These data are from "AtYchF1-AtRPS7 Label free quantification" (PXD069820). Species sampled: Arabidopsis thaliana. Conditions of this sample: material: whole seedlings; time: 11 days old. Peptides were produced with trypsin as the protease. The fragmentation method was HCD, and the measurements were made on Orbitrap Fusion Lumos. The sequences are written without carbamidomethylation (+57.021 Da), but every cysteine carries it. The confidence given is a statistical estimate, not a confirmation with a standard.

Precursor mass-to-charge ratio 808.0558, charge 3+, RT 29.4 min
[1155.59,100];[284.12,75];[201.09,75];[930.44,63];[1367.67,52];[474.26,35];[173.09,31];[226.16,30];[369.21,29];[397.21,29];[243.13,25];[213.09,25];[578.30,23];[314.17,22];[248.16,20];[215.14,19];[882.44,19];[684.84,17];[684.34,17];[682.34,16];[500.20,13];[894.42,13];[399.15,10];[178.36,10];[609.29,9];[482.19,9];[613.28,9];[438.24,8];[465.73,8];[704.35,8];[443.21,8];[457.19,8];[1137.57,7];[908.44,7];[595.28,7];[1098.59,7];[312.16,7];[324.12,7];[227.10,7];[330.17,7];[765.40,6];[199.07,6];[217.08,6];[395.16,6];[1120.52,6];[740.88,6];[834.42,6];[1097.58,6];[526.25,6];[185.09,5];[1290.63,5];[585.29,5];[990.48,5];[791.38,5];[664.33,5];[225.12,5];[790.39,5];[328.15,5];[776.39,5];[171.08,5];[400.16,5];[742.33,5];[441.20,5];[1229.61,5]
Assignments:
1155.59: y(10)
284.12: internal PDA
201.09: b(2)
930.44: y(8)
1367.67: y(12)
474.26: y(4)
173.09: a(2)
226.16: internal PK
397.21: internal PDAI
243.13: internal EL
213.09: internal PD
578.30: y(10)++
314.17: b(3)
248.16: y(2)
215.14: internal EL-CO
882.44: y(16)++
684.84: y(12)++ M+1
684.34: y(12)++
682.34: internal PKPETE
609.29: internal PDAIPD
438.24: internal PDPK
465.73: y(8)++
704.35: y(6)
443.21: b(4)
457.19: internal PETE
1137.57: y(10)-H2O
312.16: internal LES-H2O
227.10: internal EP
330.17: internal LES
199.07: internal ES-H2O
217.08: internal ES
740.88: y(13)++
185.09: internal PD-CO
585.29: y(5)-H2O
990.48: y(18)++
664.33: internal PDPKPE
225.12: internal EL-H2O
328.15: internal PET
776.39: y(14)++
Top hit: AELESEPDAIPDPKPETEPETK 0.99
Molecular formula: C104H164N24O42
Precursor mass error: +0.9 ppm
Share of listed intensity explained: 81%
Precursor neutral mass: 2421.146 Da